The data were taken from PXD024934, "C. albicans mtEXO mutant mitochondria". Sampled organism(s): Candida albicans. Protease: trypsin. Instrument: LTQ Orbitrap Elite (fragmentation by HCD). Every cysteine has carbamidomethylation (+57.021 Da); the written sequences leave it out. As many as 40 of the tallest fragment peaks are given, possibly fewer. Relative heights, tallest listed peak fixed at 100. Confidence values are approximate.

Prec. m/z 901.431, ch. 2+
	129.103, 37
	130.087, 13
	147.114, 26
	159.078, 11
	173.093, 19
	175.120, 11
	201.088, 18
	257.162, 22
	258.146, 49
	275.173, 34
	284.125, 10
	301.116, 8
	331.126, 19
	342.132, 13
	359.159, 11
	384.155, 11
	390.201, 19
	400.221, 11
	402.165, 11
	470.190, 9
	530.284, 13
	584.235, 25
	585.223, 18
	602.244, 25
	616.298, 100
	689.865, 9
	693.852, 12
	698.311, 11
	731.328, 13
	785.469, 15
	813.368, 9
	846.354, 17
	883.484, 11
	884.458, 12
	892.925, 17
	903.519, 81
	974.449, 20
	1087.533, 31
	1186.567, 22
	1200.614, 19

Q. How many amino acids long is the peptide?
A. Number of residues: 16.

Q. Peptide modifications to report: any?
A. No, there is none to report.

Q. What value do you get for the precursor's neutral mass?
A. Take the m/z, subtract 1.00728, multiply what remains by 2, and you get 1800.847 Da.

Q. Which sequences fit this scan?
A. EATDNAILKDDPEDQK (99%)

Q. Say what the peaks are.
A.
  129.103 y1-H2O
  130.087 y1-NH3
  147.114 y1
  173.093 a2
  201.088 b2
  257.162 y2-H2O
  258.146 y2-NH3
  275.173 y2
  284.125 b3-H2O
  301.116 int. DNA
  331.126 int. TDN
  342.132 int. DPE
  359.159 int. KDD
  390.201 y3
  402.165 int. ATDN
  470.190 int. PEDQ
  584.235 b6-H2O
  585.223 b6-NH3
  602.244 b6
  616.298 y5
  731.328 y6
  846.354 y7
  892.925 prec-NH3++
  974.449 y8
  1087.533 y9
  1186.567 b11
  1200.614 y10

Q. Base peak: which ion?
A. m/z 616.298 is y5: the last 5 residues (PEDQK), charge 1+.

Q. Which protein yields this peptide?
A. MICOS complex subunit MIC19 (CAALFM_C100450CA, A0A1D8PC73), residues 68 to 83.

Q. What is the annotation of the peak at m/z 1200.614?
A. m/z 1200.614 is identified as y10, representing the last 10 residues (ILKDDPEDQK), charge 1+.

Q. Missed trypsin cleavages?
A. Missed after K9; count 1.